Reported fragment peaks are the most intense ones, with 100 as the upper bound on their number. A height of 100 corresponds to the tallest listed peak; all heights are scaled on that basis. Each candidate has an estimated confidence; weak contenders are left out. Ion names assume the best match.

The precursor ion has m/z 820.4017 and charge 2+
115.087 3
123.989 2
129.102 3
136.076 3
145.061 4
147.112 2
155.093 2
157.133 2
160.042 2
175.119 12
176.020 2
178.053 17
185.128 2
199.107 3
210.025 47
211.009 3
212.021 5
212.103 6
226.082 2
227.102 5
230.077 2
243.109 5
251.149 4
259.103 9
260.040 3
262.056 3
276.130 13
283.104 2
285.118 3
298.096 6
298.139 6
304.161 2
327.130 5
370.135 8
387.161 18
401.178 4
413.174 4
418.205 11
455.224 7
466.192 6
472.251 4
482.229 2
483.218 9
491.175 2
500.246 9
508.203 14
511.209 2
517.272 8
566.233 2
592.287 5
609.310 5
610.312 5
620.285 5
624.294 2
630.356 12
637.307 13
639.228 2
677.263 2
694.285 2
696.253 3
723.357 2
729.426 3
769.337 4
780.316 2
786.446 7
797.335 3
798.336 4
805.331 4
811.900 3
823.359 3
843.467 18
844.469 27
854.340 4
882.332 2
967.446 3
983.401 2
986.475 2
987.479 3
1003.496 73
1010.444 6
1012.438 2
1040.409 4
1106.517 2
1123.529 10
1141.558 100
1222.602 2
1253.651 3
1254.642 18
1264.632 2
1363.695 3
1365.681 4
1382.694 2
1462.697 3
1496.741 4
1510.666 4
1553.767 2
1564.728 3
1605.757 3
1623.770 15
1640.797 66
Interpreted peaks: {"145.061": "b2", "175.119": "y1", "259.103": "b3", "304.161": "y2", "370.135": "b4-NH3", "387.161": "b4", "401.178": "y3-NH3", "418.205": "y3", "472.251": "a5", "483.218": "b5-NH3", "500.246": "b5", "517.272": "y4", "609.310": "a6", "630.356": "y5", "637.307": "b6", "729.426": "y6", "769.337": "a7", "780.316": "b7-NH3", "786.446": "y7", "797.335": "b7", "843.467": "y8", "986.475": "y9-NH3", "1003.496": "y9", "1010.444": "b10", "1123.529": "b11", "1222.602": "b12", "1253.651": "y11", "1363.695": "y12-H2O"}
Candidate sequences: {"SGNQLHC[Carbamidomethyl]GGVLVNER": "99%"}
Calculated mass: 1638.7896 Da
Precursor mass error: -0.5 ppm
Backbone bonds with an ion: 13 of 14
Protein: Kallikrein-7 (KLK7, P49862)
Location: 49-63
Protein's organism: Homo sapiens
Residues whose order the peaks leave open: S1-G2

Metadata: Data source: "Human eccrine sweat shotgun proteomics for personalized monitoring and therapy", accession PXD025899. organism=Homo sapiens. The sample: material: eccrine sweat; clinical group: healthy. Cleaved with trypsin. Mass spectrometer: Q Exactive Plus. Charge deconvolution was applied to those fragments whose charge was readable.